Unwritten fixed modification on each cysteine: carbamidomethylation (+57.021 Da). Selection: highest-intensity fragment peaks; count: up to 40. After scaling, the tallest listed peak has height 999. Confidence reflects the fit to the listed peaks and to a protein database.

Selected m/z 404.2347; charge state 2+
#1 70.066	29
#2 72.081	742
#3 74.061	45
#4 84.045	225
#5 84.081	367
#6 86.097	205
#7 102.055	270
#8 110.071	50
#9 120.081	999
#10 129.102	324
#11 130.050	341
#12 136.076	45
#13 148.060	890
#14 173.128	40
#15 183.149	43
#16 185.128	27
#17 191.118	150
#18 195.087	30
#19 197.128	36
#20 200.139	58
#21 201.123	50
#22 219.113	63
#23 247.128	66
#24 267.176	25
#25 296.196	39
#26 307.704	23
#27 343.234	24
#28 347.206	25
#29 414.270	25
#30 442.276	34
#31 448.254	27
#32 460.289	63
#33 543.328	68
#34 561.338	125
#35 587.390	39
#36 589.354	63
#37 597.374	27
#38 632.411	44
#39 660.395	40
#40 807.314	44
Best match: FAKLTVE, probability 85%; alternatively FAKTLVE, probability 15%
PTMs: none; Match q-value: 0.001; Observed mass: 806.455 Da; Order taken from the database: F1-A2
Fragment annotation, assuming the first:
72.081 → immonium V
74.061 → immonium T
84.045 → immonium E-H2O
84.081 → immonium K-NH3
86.097 → immonium L/I
102.055 → immonium E
120.081 → immonium F
130.050 → y1-H2O
148.060 → y1
173.128 → int. TV-CO
191.118 → a2
200.139 → int. AK
201.123 → int. TV
219.113 → b2
247.128 → y2
343.234 → int. KLT
347.206 → b3
414.270 → int. AKLT
442.276 → b4-H2O
460.289 → b4
543.328 → b5-H2O
561.338 → b5
589.354 → y5

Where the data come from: Sample organism: Homo sapiens. Recorded for this sample: strain: HEK 293T cells (expression host); material: purified recombinant Sgk3 protein; extract: GluC digest. Peptides were generated by digestion with Glu-C. The data come from Q Exactive. These are deconvoluted peaks, so an ion of higher charge, the precursor included, can appear at its 1+ m/z.